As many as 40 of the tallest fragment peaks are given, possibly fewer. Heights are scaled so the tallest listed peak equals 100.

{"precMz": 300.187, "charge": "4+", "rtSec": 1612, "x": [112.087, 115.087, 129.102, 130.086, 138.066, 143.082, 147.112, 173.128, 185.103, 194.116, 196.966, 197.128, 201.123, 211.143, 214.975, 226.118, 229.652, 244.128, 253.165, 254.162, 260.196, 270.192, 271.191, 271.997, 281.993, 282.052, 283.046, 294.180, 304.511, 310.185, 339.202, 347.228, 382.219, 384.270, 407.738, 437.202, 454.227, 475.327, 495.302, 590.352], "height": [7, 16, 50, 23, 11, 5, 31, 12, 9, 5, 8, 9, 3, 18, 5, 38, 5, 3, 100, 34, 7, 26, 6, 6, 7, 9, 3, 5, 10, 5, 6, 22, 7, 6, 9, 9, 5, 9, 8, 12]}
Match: LRPQIDKSIK
How sure: 99%
Protein: Ras association domain-containing protein 8 (RASSF8, Q8NHQ8); Species: Homo sapiens; Residues the ladder does not order: L1-R2, P3-Q4
Peak assignments: 112.087 (immonium R-NH3), 129.102 (y1-H2O), 130.086 (y1-NH3), 147.112 (y1), 173.128 (int SI-CO), 201.123 (int SI), 226.118 (int PQ), 229.652 (y4-NH3 2+), 244.128 (int DK), 253.165 (b2-NH3), 254.162 (int RP), 260.196 (y2), 270.192 (b2), 310.185 (y8 3+), 339.202 (int PQI), 347.228 (y3), 382.219 (int RPQ), 407.738 (y7-NH3 2+), 454.227 (int PQID), 475.327 (y4), 495.302 (b4), 590.352 (y5)

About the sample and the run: The sample originates from Homo sapiens. Digestion was done with trypsin. Fragmentation technique: HCD.